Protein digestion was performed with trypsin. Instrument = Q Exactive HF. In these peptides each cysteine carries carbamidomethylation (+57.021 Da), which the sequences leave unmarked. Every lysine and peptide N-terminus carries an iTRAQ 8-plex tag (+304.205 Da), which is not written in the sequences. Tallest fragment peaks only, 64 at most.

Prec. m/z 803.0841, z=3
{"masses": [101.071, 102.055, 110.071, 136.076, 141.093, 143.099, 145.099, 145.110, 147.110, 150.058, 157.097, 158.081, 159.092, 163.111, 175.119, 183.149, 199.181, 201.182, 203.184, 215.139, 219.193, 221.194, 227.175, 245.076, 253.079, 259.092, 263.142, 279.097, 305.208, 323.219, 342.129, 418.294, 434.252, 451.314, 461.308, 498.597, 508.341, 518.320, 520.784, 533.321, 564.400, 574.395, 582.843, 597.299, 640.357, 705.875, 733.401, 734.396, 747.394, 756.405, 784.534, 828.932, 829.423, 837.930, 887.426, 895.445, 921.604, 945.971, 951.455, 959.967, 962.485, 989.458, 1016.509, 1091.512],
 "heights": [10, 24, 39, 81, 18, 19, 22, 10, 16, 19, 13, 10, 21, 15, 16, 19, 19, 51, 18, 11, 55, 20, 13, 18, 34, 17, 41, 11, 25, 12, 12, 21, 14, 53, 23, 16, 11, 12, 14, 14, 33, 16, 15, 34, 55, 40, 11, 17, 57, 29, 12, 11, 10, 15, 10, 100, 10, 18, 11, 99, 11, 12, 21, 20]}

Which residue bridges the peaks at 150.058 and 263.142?
Taking the difference yields 113.084, in agreement with leucine or isoleucine (L/I), residue mass 113.084.

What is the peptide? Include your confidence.
1. RIPIHNEDMTYDELILM [confident]

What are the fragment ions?
immonium E 102.06
immonium H 110.07
immonium Y 136.08
y1 150.06
internal-LI-CO 199.18
internal-LI 227.18
internal-ED 245.08
y2 263.14
internal-YD 279.10
b1 461.31
b6++ 518.32
b2 574.40
b7++ 582.84
b8++ 640.36
b9++ 705.88
b10-H2O++ 747.39
b10++ 756.41
b4 784.53
b11-H2O++ 828.93
b11-NH3++ 829.42
b11++ 837.93
b12++ 895.45
b13-NH3++ 951.46
b13++ 959.97
b14++ 1016.51

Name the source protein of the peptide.
PB1 domain-containing protein (C7M84_013130, A0A3R7M6U5), residues 94 to 110.

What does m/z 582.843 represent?
The ion b7++ accounts for m/z 582.843: the first 7 residues (RIPIHNE), charge 2+.

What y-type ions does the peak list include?
y1 and y2.

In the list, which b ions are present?
b1, b2, b4, b6, b7, b8, b9, b10, b11, b12, b13 and b14.